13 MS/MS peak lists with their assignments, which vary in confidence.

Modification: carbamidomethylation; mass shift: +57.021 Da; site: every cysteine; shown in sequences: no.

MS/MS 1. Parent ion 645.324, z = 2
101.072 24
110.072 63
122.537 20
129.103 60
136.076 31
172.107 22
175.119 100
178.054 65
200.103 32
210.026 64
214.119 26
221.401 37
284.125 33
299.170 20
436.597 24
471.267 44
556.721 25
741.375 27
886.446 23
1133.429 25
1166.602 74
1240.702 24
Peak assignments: -
Potential peptides: not identified

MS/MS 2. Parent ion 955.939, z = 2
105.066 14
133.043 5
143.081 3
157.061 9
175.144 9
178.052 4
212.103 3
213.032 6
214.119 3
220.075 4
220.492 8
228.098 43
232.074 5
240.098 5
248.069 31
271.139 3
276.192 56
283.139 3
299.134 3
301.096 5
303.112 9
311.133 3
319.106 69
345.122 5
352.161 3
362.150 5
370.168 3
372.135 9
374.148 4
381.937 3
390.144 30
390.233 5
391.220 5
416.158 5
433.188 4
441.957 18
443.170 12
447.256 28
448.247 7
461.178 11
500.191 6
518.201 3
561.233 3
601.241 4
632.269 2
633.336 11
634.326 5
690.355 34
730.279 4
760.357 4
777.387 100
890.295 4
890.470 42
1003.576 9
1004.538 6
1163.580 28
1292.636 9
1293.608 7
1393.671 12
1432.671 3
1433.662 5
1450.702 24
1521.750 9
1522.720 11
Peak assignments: -
Potential peptides: no confident match

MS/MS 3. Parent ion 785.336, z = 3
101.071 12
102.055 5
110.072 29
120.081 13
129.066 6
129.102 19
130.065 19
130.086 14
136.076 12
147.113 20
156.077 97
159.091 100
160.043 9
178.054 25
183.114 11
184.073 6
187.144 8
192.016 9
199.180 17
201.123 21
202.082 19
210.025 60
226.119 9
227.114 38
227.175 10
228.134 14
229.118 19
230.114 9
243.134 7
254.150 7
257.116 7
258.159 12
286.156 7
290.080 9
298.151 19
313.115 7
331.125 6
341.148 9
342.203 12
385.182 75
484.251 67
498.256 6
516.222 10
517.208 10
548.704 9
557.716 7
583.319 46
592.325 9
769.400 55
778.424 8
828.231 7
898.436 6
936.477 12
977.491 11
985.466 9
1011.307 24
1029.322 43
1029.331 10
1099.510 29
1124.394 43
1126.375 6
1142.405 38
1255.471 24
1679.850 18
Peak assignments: -
Potential peptides: no reliable match

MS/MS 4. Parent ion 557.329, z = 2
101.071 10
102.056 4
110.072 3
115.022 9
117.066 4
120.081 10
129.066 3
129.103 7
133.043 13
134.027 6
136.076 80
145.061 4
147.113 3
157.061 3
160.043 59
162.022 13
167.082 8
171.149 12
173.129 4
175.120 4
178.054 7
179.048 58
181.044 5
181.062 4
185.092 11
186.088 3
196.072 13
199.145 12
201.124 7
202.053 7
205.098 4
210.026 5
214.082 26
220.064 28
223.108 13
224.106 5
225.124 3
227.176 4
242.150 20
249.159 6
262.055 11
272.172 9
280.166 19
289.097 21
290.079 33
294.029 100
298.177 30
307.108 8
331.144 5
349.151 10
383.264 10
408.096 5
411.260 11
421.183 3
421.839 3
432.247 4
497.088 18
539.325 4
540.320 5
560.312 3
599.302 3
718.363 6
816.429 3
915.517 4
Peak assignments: -
Potential peptides: no reliable match

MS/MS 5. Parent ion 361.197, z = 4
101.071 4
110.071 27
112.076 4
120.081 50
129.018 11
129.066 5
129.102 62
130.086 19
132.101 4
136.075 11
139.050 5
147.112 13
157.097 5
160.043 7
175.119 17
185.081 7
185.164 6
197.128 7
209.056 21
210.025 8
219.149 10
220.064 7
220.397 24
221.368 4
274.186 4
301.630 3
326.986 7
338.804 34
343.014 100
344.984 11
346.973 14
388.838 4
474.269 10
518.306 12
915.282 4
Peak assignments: -
Potential peptides: unknown

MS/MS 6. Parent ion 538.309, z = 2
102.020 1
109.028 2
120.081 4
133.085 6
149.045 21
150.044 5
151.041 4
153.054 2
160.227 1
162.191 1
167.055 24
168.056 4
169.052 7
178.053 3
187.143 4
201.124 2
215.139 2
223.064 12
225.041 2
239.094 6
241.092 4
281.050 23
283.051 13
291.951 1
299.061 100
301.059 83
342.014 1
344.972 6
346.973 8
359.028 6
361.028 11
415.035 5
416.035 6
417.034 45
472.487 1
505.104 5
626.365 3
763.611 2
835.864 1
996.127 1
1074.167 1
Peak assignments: -
Potential peptides: no peptide assigned

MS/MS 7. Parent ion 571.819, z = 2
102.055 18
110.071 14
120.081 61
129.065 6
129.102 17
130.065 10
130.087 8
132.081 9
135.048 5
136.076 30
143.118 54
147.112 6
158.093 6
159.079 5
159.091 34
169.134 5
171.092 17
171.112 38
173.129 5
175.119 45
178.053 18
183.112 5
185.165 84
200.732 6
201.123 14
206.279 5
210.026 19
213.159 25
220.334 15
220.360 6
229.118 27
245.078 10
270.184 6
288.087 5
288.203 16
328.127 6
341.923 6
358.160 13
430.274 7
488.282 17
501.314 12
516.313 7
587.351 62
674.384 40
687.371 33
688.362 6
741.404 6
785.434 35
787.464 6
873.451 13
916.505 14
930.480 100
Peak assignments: 175.119 = y1; 430.274 = y4; 501.314 = y5; 687.371 = y7; 873.451 = y8; 930.480 = y9; 213.159 = b2; 270.184 = b3; 158.093 = y1-NH3; 185.165 = a2; 159.091 = immonium W
Potential peptides: {"VLGWDAAGVVR": "90%"}
Molecular formula: C52H83N15O14 | Monoisotopic mass: 1141.6244 Da | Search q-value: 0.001 | Order not fixed by the main ion series: V1-L2, D5-A6, G8-V10

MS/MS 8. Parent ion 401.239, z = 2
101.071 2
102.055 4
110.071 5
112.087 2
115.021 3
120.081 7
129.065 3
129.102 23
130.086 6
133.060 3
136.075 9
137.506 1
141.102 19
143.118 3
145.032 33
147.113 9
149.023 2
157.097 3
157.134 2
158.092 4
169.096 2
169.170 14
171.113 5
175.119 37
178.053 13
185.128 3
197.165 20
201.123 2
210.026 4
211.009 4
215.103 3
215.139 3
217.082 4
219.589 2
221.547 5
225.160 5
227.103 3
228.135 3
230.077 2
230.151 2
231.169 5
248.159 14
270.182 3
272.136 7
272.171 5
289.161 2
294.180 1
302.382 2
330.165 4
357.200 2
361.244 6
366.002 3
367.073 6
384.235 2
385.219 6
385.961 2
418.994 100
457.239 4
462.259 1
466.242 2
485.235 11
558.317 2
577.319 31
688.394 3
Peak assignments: -
Potential peptides: no reliable match

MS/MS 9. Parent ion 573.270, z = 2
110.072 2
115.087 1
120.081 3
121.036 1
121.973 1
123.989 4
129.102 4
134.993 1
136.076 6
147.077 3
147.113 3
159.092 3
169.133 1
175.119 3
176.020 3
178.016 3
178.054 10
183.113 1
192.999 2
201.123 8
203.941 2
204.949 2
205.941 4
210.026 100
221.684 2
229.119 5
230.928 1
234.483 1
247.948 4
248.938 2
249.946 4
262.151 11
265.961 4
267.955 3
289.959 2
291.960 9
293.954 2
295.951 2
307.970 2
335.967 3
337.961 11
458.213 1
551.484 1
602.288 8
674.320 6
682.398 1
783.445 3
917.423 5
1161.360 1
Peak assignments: -
Potential peptides: no reliable match

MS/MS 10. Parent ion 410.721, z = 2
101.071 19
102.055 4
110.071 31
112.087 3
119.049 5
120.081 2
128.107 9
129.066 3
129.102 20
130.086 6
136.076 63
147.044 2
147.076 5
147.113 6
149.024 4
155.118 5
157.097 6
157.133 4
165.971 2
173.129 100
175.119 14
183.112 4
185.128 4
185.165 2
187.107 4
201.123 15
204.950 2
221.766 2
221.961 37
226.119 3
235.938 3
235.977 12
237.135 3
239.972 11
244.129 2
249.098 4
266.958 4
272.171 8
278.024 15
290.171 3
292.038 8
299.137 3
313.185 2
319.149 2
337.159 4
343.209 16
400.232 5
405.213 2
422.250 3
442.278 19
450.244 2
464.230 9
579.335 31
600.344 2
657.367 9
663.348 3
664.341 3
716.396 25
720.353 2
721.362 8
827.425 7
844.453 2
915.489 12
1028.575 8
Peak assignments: 175.119 = y1; 464.230 = y4; 664.341 = y6; 721.362 = y7; 157.097 = b2; 244.129 = b3; 400.232 = y4-CH4SO; 600.344 = y6-CH4SO; 657.367 = y7-CH4SO; 226.119 = b3-H2O; 129.102 = a2; 112.087 = immonium R-NH3
Potential peptides: {"VGSIAM[Oxidation]AR": "75%"}

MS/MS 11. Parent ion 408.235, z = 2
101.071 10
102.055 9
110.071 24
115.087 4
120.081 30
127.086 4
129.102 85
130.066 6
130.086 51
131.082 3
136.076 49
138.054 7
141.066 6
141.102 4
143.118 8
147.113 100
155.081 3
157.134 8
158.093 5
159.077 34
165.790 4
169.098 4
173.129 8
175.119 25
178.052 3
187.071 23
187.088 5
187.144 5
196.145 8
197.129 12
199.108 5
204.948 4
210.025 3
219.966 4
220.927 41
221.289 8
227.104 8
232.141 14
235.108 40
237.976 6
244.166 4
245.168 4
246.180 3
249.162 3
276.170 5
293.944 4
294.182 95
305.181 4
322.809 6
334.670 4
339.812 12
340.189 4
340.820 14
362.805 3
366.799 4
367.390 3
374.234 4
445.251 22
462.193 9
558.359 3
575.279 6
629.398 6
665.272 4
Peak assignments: 147.113 = y1; 246.180 = y2; 374.234 = y3; 558.359 = y5; 629.398 = y6; 187.071 = b2; 129.102 = y1-H2O; 130.086 = y1-NH3; 159.077 = a2; 101.071 = immonium Q
Potential peptides: {"DAALAQVK": "65%"}

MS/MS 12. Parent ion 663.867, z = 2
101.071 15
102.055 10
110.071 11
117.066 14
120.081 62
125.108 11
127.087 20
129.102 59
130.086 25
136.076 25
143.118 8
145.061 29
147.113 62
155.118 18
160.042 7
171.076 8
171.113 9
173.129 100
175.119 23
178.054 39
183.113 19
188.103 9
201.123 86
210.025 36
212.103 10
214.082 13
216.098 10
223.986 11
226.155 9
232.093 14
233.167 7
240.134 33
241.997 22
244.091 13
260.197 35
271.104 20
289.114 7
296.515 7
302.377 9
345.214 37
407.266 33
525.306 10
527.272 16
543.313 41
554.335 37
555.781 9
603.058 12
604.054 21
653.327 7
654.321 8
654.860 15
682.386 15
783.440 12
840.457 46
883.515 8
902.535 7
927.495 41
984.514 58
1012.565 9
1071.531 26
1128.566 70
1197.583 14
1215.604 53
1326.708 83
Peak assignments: 147.113 = y1; 345.214 = y3; 543.313 = y5; 1012.565 = y9; 216.098 = b2; 129.102 = y1-H2O; 130.086 = y1-NH3; 525.306 = y5-H2O; 653.327 = b6-H2O; 101.071 = a1; 188.103 = a2; 654.860 = precursor-H2O^2; 102.055 = immonium E
Potential peptides: {"QSVENLLPTPTK": "85%"}
Molecular formula: C58H99N15O20 | Monoisotopic mass: 1325.7191 Da | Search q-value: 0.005 | Order not fixed by the main ion series: Q1-S2, E4-L7, P8-T9, P10-T11

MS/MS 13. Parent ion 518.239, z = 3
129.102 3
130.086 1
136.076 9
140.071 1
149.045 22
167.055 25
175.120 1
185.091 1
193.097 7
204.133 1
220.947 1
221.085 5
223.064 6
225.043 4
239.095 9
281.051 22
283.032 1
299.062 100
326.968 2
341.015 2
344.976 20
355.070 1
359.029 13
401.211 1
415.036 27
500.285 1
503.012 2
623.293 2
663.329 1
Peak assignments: 204.133 = y2; 623.293 = y10^2; 129.102 = y1-H2O; 130.086 = y1-NH3; 193.097 = a2; 136.076 = immonium Y
Potential peptides: {"GYSPTHREEEYGK": "60%"}

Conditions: Digest: trypsin. Mass spectrometer used: Orbitrap Fusion. Fragments with a clear isotope pattern were recalculated as singly charged ions.